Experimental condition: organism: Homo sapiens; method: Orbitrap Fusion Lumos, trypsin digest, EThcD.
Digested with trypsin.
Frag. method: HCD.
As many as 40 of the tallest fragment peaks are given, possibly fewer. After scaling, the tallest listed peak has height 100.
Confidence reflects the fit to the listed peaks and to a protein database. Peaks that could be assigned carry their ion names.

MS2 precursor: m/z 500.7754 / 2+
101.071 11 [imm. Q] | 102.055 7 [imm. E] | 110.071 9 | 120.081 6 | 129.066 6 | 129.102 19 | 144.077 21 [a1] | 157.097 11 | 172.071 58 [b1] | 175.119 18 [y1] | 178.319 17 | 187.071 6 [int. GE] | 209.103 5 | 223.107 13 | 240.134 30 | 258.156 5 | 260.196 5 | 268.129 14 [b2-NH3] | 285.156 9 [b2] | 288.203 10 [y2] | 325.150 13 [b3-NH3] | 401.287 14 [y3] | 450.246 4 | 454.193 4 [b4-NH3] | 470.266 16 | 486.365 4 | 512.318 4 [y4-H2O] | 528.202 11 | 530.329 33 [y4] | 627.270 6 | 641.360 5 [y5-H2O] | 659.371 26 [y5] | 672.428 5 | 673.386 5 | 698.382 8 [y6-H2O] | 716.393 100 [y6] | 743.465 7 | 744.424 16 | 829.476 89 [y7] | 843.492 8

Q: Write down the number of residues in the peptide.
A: Peptide length = 8 residues.

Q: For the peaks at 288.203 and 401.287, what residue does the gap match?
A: Peak-to-peak difference 113.084; matches leucine or isoleucine (L/I), residue mass 113.084.

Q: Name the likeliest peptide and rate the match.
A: (+43.01)-QLGEELLR
Posterior probability: 0.85

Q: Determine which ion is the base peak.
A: m/z 716.393, ion y6, the last 6 residues (GEELLR), charge 1+.